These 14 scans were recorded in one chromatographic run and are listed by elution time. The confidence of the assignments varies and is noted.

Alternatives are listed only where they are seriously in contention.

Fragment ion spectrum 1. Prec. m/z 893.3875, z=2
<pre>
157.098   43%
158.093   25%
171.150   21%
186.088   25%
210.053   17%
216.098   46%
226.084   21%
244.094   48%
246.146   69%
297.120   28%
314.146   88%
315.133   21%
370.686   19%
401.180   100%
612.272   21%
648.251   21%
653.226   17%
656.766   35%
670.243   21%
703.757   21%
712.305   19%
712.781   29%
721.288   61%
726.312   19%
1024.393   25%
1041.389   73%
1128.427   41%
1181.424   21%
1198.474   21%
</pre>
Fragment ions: y3 +VGA at 246.146 | b2 +NA at 186.088 | b3 +Q at 314.146 | b4 +S at 401.180 | b6 +PN at 612.272 | b7 +N at 726.312 | b11 at 1198.474 | b3-NH3 at 297.120 | b11-NH3 at 1181.424 | a2 at 158.093 | int(VG) at 157.098 | int(QS) at 216.098 | int(DQ) at 244.094 | int(PNNDND) at 670.243
Candidates, best first:
- NAQSPNNDNDQNEVVGA (0.90)
Chemical formula: C69H108N24O32; Calculated monoisotopic mass: 1784.7561 Da; Explained intensity: 56%; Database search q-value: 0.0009

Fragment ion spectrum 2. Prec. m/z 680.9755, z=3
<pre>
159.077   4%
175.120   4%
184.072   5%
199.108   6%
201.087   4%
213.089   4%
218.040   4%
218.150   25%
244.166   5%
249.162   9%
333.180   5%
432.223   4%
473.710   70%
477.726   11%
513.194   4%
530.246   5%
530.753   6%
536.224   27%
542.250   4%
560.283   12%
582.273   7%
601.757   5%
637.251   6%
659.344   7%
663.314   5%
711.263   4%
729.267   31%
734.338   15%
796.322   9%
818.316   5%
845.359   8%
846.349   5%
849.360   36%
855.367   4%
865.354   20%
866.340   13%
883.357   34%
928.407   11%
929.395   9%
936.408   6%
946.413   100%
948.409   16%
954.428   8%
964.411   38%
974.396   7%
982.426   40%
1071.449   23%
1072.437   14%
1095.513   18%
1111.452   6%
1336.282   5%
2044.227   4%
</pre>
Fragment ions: y2 +AK at 218.150 | y3 +D at 333.180 | y7 at 734.338 | y8 +N[Deamidated] at 849.360 | y9 +P at 946.413 | y9++ at 473.710 | y10++ +L at 530.246 | b7 at 796.322 | b8 +S at 883.357 | b9 +V at 982.426 | b10 +L at 1095.513 | y9-H2O at 928.407 | y9-NH3 at 929.395 | b8-H2O at 865.354 | b9-H2O at 964.411 | a9 at 954.428 | int(PN[Deamidated]) at 213.089 | int(PN[Deamidated]GNE) at 513.194 | y10++ M+1 at 530.753
Candidates, best first:
- NNVTHDDSVLPN[Deamidated]GNETDAK (0.90)
Chemical formula: C82H129N25O36; Calculated monoisotopic mass: 2039.9032 Da; Explained intensity: 62%; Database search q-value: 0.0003

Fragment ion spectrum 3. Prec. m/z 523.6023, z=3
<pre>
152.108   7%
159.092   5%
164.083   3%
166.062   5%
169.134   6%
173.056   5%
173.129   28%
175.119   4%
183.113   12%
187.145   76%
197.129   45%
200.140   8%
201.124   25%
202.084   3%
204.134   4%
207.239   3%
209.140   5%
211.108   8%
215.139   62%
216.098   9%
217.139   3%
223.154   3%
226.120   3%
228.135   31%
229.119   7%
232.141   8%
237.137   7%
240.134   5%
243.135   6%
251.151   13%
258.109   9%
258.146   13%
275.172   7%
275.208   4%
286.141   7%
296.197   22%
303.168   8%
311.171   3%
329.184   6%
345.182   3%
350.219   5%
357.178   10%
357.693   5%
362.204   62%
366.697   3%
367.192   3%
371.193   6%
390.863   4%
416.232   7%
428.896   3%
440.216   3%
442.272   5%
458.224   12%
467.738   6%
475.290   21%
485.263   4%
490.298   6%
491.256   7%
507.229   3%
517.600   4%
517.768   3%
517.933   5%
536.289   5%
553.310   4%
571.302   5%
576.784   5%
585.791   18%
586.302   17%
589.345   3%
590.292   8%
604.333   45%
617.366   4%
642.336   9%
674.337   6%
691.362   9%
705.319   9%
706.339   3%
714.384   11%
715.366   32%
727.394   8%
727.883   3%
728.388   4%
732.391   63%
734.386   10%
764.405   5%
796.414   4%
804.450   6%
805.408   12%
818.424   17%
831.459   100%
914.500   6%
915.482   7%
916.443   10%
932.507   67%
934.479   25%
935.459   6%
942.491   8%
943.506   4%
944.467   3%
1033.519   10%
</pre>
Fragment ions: y2 +GK at 204.134 | y4 +GT at 362.204 | y5 +K at 490.298 | y6++ +D at 303.168 | y8 +AE at 805.408 | y10 +VE at 1033.519 | y11++ +H at 585.791 | y12++ +L at 642.336 | y14++ +GI at 727.394 | y14+++ at 485.263 | b2 +N[Deamidated]G at 173.056 | b3 +I at 286.141 | b5 +LH at 536.289 | b7 +VE at 764.405 | y4-NH3 at 345.182 | y5-NH3++ at 237.137 | y9-H2O at 916.443 | y11-H2O++ at 576.784 | b13-H2O++ at 674.337 | a3 at 258.146 | prec-H2O+++ at 517.600 | prec-NH3+++ at 517.933
Candidates, best first:
- N[Deamidated]GILHVEAEDKGTGK (0.95)
Chemical formula: C66H109N19O25; Calculated monoisotopic mass: 1567.7842 Da; Explained intensity: 17%; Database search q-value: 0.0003

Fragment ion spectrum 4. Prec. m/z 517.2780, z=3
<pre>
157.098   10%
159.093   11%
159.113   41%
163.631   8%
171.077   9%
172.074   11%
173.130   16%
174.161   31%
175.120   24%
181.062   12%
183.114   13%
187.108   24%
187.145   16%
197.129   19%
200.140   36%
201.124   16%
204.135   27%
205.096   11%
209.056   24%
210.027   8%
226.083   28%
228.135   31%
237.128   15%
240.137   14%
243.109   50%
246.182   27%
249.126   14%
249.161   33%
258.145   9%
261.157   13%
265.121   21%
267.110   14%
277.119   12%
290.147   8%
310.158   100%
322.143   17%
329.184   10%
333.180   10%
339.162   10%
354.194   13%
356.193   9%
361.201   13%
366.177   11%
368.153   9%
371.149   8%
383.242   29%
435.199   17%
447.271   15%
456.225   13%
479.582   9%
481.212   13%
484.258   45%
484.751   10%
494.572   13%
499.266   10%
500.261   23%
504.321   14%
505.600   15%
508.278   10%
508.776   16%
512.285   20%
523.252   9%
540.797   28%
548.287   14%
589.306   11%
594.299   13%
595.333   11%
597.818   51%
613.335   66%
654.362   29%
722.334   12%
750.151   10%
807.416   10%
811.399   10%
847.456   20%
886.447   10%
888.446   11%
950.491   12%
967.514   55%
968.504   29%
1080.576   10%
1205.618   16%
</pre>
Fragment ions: y2 +VK at 246.182 | y3 +H at 383.242 | y4 +E at 512.285 | y5 +T at 613.335 | y6 +K[Biotin] at 967.514 | y6++ at 484.258 | y7 +I at 1080.576 | y7++ at 540.797 | y8++ +N at 597.818 | y9++ +I at 654.362 | b2 +NQ at 243.109 | b3 +I at 356.193 | y6-NH3 at 950.491 | y8-NH3++ at 589.306 | b2-NH3 at 226.083 | b3-NH3 at 339.162 | int(EHV) at 366.177 | int(K[Biotin]TEH) at 722.334
Candidates, best first:
- NQINIK[Biotin]TEHVK (0.90)
Chemical formula: C67H112N20O20S; Calculated monoisotopic mass: 1548.8082 Da; Explained intensity: 32%; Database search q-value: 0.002

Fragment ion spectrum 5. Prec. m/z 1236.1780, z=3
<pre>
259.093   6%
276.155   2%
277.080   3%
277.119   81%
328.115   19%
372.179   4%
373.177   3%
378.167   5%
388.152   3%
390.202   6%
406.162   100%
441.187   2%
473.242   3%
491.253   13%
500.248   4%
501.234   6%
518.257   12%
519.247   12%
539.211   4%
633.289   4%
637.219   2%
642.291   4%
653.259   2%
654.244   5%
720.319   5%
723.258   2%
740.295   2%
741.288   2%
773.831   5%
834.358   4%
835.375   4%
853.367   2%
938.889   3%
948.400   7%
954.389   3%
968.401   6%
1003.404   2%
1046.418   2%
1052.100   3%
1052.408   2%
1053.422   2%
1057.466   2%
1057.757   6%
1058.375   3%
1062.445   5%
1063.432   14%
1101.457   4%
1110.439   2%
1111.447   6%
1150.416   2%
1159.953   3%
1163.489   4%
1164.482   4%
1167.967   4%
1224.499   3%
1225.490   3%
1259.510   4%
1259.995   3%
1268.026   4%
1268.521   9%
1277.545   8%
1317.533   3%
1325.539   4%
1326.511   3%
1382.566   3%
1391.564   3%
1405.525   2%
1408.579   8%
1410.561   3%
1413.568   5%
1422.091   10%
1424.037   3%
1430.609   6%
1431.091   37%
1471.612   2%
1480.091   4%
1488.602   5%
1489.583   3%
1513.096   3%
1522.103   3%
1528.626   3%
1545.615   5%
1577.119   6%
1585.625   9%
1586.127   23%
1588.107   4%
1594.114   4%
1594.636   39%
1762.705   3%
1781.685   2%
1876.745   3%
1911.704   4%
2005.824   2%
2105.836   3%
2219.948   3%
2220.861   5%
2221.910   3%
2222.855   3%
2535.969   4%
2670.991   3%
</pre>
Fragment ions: y2 +EK at 276.155 | y3 +N at 390.202 | y4 +Q at 518.257 | y5 +D at 633.289 | y6 +S at 720.319 | y7 +N at 834.358 | y8 +N at 948.400 | y9 +N at 1062.445 | y10 +T at 1163.489 | y11 +N at 1277.545 | y12 +M at 1408.579 | y13 +H at 1545.615 | y18 at 2105.836 | y18++ at 1053.422 | y19++ +N at 1110.439 | y20++ +D at 1167.967 | y21++ +L at 1224.499 | y22++ +S at 1268.026 | y23++ +N[Deamidated] at 1325.539 | y24++ +N at 1382.566 | y25++ +P at 1431.091 | y26++ +D at 1488.602 | y28++ +PD at 1594.636 | b2 +FE at 277.119 | b3 +E at 406.162 | b4 +I at 519.247 | b9 at 1057.466 | b11 +N[Deamidated]S at 1259.510 | y3-NH3 at 373.177 | y4-H2O at 500.248 | y12-NH3 at 1391.564 | y13-NH3 at 1528.626 | y19-H2O++ at 1101.457 | y25-H2O++ at 1422.091 | y26-NH3++ at 1480.091 | y28-H2O++ at 1585.625 | b3-H2O at 388.152 | b4-H2O at 501.234 | b28-H2O++ at 1586.127 | a3 at 378.167 | a4 at 491.253 | int(EE) at 259.093 | int(PDD) at 328.115 | int(EEI) at 372.179 | int(PDDPN) at 539.211 | y10 M+1 at 1164.482 | y22++ M+1 at 1268.521
Candidates, best first:
- FEEIPDDPNN[Deamidated]SLDNTENSEHMNTNNNSDQNEK (0.90)
- FEEIPDDPN[Deamidated]NSLDNTENSEHMNTNNNSDQNEK (0.05)
Chemical formula: C147H220N44O67S; Calculated monoisotopic mass: 3705.4881 Da; Explained intensity: 73%; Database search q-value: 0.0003

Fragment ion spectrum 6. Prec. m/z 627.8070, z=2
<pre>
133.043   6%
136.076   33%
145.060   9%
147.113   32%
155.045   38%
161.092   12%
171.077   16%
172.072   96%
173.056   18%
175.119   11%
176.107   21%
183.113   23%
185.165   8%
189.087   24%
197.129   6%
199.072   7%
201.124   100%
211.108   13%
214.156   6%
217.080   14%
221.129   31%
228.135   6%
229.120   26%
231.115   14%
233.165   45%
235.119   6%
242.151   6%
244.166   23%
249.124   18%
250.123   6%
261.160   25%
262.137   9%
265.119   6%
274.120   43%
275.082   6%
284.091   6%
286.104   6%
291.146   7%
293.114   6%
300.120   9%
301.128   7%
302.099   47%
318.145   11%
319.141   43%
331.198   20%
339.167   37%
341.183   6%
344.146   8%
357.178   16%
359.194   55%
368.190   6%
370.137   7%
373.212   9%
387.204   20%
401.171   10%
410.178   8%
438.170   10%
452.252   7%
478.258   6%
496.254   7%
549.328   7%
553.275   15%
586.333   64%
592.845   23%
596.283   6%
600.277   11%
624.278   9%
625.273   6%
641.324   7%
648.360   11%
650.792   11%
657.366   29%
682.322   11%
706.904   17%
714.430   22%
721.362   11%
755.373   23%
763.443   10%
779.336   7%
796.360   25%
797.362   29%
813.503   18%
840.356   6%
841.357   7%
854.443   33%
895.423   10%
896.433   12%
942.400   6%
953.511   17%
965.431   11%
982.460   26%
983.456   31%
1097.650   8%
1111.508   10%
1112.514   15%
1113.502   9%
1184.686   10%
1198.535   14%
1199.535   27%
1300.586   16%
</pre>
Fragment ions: y1 +K at 147.113 | y2 +P at 244.166 | y3 +S at 331.198 | y5 +YF at 641.324 | y6 +N at 755.373 | y7 +V at 854.443 | y8 +V at 953.511 | b2 +N[Deamidated]G at 173.056 | b3 +E at 302.099 | b4 +V at 401.171 | b2-H2O at 155.045 | b3-H2O at 284.091 | a2 at 145.060 | imm(Y) at 136.076
Candidates, best first:
- N[Deamidated]GEVVNYFSPK (0.95)
Chemical formula: C57H83N13O19; Calculated monoisotopic mass: 1253.5928 Da; Explained intensity: 18%; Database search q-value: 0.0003

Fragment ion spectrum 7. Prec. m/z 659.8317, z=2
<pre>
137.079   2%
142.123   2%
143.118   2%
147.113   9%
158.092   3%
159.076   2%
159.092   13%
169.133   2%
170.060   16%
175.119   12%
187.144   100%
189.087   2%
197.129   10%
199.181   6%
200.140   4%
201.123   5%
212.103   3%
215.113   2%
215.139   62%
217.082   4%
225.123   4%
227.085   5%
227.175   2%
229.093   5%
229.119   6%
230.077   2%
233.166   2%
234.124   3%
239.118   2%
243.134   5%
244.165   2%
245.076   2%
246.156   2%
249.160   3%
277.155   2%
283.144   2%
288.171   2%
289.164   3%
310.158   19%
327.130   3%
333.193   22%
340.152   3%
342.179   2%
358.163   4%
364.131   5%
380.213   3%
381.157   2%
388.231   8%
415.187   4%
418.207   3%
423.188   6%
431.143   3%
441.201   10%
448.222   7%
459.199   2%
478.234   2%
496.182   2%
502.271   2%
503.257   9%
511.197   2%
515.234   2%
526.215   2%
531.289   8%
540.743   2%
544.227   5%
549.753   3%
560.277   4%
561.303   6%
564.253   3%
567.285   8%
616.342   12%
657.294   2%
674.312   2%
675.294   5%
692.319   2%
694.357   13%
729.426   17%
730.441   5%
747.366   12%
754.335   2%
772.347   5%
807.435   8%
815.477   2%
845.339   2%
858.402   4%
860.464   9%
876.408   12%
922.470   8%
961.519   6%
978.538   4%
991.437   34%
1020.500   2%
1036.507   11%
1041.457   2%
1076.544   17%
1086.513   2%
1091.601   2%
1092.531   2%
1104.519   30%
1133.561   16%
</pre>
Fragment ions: y1 +K at 147.113 | y2 +W at 333.193 | y3 +D at 448.222 | y4 +L at 561.303 | y6 +GE at 747.366 | y7 +E at 876.408 | y8 +D at 991.437 | y9 +I at 1104.519 | b2 +TL at 215.139 | y7-H2O at 858.402 | y9-H2O at 1086.513 | b2-H2O at 197.129 | a2 at 187.144 | int(LI-CO) at 199.181 | int(ID-CO) at 201.123 | int(DE-CO) at 217.082 | int(EL-H2O) at 225.123 | int(LI) at 227.175 | int(ID) at 229.119 | int(EL) at 243.134 | int(DE) at 245.076 | int(IDE-H2O) at 340.152 | int(IDE) at 358.163 | int(DEGE) at 431.143 | imm(W) at 159.092
Candidates, best first:
- TLIDEGELDWK (0.99)
Chemical formula: C59H91N13O21; Calculated monoisotopic mass: 1317.6452 Da; Explained intensity: 50%; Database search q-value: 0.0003

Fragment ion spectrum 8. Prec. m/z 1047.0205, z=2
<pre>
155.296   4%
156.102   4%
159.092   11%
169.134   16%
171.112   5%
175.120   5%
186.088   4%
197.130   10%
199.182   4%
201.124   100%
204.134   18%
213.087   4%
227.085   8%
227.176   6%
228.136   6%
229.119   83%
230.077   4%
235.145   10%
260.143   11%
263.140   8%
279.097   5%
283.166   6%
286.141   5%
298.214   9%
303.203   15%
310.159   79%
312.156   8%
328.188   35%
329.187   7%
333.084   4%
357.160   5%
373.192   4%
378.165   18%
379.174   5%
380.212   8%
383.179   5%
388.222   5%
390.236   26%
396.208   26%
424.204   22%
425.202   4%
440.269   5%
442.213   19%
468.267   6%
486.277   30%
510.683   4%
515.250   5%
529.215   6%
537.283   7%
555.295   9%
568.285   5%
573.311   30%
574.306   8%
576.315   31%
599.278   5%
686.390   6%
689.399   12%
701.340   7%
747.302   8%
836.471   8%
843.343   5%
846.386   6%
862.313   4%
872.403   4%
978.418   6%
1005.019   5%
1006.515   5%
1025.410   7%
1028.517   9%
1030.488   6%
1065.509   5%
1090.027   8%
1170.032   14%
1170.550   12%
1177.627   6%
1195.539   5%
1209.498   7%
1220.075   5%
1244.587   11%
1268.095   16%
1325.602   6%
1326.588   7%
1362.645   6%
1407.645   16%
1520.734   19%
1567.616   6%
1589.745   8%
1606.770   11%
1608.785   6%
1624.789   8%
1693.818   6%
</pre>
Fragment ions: y2 +K[Biotin]L at 486.277 | y3 +S at 573.311 | y4 +L at 686.390 | y7 +SEY at 1065.509 | b2 +VA at 171.112 | b8 at 872.403 | b10 +GV at 1028.517 | b12 +SE at 1244.587 | b13 +Y at 1407.645 | b14 +L at 1520.734 | y2-H2O at 468.267 | y3-H2O at 555.295 | b15-H2O at 1589.745
Candidates, best first:
- VAMKPSEEGVSEYLSK[Biotin]L (0.40)
- other (0.60)

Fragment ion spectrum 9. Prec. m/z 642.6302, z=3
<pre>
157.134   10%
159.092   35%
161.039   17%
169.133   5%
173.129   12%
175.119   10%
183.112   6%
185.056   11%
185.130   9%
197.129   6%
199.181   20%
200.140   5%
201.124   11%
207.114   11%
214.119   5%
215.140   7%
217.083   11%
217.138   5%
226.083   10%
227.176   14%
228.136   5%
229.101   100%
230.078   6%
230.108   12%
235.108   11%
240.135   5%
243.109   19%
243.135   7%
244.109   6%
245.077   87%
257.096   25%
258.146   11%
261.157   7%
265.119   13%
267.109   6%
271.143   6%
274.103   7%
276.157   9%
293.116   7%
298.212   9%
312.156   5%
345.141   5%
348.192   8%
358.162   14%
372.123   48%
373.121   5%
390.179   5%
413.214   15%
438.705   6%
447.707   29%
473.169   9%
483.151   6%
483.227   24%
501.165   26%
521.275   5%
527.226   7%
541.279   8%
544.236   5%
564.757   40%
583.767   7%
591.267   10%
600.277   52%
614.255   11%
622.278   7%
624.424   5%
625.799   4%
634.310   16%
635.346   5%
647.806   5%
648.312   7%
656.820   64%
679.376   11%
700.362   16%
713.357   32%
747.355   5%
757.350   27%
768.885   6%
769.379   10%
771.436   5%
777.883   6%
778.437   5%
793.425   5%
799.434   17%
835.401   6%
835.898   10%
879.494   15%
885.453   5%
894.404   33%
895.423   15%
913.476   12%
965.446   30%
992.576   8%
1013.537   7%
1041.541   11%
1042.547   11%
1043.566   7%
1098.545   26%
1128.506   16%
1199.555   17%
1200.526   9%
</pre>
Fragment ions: y2 +EK at 276.157 | y3 +H at 413.214 | y3++ at 207.114 | y4 +Q at 541.279 | y4++ at 271.143 | y6 +DT at 757.350 | y7 +H at 894.404 | y7++ at 447.707 | y8 +A at 965.446 | y8++ at 483.227 | y9 +Y at 1128.506 | y9++ at 564.757 | y10 +A at 1199.555 | y10++ at 600.277 | y11++ +L at 656.820 | y12++ +L at 713.357 | y13++ +E at 777.883 | y14++ +D at 835.401 | b2 +C[Pyro-carbamidomethyl]I at 257.096 | b3 +D at 372.123 | b4 +E at 501.165 | b5 +L at 614.255 | y2-H2O at 258.146 | y7-H2O++ at 438.705 | y10-H2O++ at 591.267 | y11-H2O++ at 647.806 | y11-NH3++ at 648.312 | y13-H2O++ at 768.885 | y13-NH3++ at 769.379 | b4-H2O at 483.151 | a2 at 229.101 | a4 at 473.169 | int(LA-CO) at 157.134 | int(LA) at 185.130 | int(LL-CO) at 199.181 | int(EL-CO) at 215.140 | int(DT) at 217.083 | int(LL) at 227.176 | int(AY) at 235.108 | int(EL) at 243.135 | int(DE) at 245.077 | int(HE) at 267.109 | int(LLA) at 298.212 | int(DTQ) at 345.141 | int(LAY) at 348.192 | int(IDE) at 358.162 | y14++ M+1 at 835.898
Candidates, best first:
- C[Pyro-carbamidomethyl]IDELLAYAHDTQHEK (0.75)
- other (0.25)

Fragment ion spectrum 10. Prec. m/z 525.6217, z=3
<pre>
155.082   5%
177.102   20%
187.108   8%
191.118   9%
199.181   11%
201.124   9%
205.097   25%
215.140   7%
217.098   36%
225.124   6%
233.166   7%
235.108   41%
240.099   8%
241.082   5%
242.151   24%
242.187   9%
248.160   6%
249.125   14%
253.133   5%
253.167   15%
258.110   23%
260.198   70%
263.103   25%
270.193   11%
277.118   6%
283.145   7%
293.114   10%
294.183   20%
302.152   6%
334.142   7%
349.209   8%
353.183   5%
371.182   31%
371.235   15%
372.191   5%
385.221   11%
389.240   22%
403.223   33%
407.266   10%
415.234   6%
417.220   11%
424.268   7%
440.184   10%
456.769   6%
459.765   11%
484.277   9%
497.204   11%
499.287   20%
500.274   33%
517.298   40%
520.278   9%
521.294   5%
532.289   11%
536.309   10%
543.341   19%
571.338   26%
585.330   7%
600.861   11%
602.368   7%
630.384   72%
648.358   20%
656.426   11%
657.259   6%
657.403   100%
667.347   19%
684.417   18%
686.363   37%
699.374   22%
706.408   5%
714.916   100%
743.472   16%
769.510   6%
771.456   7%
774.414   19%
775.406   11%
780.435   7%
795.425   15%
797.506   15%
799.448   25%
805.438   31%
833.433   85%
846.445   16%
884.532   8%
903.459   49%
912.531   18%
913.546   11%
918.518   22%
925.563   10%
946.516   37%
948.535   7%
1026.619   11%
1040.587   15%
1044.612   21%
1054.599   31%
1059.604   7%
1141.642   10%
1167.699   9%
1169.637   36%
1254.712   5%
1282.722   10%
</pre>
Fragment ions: y2 +TK at 248.160 | y3 +T at 349.209 | y6 +GEI at 648.358 | y7 +F at 795.425 | b4 at 520.278 | b5 +F at 667.347 | b6 +I at 780.435
Candidates, best first:
- KN[Deamidated]YIFIFGEITTK (0.40)
- ALPVQFC[Carbamidomethyl]QLQELK selected as M+1 (0.25)
- other (0.35)

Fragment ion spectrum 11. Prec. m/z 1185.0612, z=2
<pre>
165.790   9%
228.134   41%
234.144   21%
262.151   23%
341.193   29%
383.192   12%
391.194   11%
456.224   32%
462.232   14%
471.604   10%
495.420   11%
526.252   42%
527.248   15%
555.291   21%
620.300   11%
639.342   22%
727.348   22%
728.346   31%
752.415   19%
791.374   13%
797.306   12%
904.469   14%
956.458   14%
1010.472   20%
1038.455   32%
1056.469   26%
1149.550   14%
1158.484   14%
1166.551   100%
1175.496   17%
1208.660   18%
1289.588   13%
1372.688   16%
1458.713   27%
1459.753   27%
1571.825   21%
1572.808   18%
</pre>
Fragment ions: y2 +SK at 234.144 | y4 +YE at 526.252 | y5 +L at 639.342 | y6 +L at 752.415 | y10 at 1208.660 | y12 +SY at 1458.713 | y13 +L at 1571.825 | b2 +IN at 228.134 | b6 at 797.306 | int(YLSY) at 527.248
Candidates, best first:
- INMDC[Carbamidomethyl]YLSYDDLLLLYESK selected as M+1 (0.90)
Chemical formula: C106H162N22O35S2; Calculated monoisotopic mass: 2367.1014 Da; Explained intensity: 29%; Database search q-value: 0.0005

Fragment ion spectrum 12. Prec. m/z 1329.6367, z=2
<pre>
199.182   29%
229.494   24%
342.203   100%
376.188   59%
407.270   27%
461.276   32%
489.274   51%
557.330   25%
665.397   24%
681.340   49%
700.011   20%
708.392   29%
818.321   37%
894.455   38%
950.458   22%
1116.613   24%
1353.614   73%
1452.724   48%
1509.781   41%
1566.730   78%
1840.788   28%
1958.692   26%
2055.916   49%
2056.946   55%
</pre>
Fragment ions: y3 +LFK at 407.270 | y5 +C[Carbamidomethyl]N at 681.340 | y7 +NV at 894.455 | y11 at 1353.614 | y13 +NV at 1566.730 | y17 at 2055.916 | b3 +LLD at 342.203 | b4 +F at 489.274 | a2 at 199.182 | a4 at 461.276 | int(LDF) at 376.188
Candidates, best first:
- LLDFITDC[Carbamidomethyl]INVTNDENVC[Carbamidomethyl]NLFK selected as M+1 (0.90)
Chemical formula: C115H181N29O39S2; Calculated monoisotopic mass: 2656.2513 Da; Explained intensity: 59%; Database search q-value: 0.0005

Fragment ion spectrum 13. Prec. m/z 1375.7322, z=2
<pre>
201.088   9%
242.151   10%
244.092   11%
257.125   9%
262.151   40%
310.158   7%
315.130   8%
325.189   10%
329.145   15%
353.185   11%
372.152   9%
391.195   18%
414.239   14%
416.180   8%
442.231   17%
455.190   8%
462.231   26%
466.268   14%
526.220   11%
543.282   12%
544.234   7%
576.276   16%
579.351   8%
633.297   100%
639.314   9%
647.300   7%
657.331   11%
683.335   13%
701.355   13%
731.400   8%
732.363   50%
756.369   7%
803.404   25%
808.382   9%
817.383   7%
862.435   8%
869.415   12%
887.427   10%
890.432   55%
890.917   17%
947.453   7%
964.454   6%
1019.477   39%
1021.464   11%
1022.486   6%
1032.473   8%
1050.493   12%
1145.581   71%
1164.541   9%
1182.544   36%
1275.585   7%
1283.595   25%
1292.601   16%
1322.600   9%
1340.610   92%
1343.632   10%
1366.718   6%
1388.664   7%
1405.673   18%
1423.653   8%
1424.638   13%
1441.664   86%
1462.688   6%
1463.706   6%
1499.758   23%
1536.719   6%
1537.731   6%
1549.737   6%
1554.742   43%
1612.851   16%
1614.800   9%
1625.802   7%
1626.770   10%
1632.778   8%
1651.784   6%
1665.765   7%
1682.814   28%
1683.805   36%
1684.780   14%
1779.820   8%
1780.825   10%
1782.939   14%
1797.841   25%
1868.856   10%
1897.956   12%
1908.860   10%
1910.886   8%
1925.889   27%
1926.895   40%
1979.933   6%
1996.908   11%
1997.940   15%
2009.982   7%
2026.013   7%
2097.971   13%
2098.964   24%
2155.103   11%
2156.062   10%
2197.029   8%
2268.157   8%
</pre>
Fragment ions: y7 at 731.400 | y8 +M at 862.435 | y10 +PW at 1145.581 | y11 +K[Biotin] at 1499.758 | y12 +I at 1612.851 | y14 +GI at 1782.939 | y15 +D at 1897.956 | y16 +Q at 2026.013 | y17 +E at 2155.103 | y18 +L at 2268.157 | b3 +QGA at 257.125 | b4-NH3 at 353.185 | b5-NH3 at 466.268 | b6-NH3 at 579.351 | prec-H2O++ at 1366.718
Candidates, best first:
- QGALLLEQDGIIK[Biotin]PWMGGEISLR (0.40)
- other (0.60)

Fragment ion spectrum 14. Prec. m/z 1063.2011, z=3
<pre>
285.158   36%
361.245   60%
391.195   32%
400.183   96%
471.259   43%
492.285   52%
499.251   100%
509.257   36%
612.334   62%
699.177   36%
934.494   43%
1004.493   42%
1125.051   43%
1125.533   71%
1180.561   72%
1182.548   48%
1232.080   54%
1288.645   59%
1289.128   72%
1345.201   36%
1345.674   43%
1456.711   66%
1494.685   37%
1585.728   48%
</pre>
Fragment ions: y3 +TLK at 361.245 | y4 +M at 492.285 | y8 at 934.494 | y20++ at 1125.051 | y21++ +N[Deamidated] at 1182.548 | y22++ +V at 1232.080 | y23++ +I at 1288.645 | b3 +ANV at 285.158 | b4 +D at 400.183 | b5 +V at 499.251 | b6 +I at 612.334 | a5 at 471.259
Candidates, best first:
- ANVDVIIVN[Deamidated]GAISDIAQHFC[Carbamidomethyl]DTNNIMTLK (0.70)
- ANVDVIIVNGAISDIAQHFC[Carbamidomethyl]DTN[Deamidated]NIMTLK (0.10)
- ANVDVIIVNGAISDIAQHFC[Carbamidomethyl]DTNN[Deamidated]IMTLK (0.05)
- other (0.15)

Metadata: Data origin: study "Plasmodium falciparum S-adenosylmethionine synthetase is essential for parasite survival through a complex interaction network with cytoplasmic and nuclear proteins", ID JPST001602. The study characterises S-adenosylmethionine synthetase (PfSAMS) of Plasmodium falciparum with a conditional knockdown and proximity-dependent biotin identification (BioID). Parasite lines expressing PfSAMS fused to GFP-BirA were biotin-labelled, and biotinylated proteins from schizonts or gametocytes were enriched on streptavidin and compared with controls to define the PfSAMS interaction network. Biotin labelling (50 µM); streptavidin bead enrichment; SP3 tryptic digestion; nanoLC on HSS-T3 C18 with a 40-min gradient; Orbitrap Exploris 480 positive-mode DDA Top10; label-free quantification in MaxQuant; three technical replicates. Experimental condition: organism: Plasmodium falciparum; strain: NF54; extract: streptavidin pull-down of biotinylated proteins; method: nanoLC-MS/MS Orbitrap Exploris 480 DDA positive mode. The proteins underwent trypsin digestion. Ion dissociation was performed by HCD.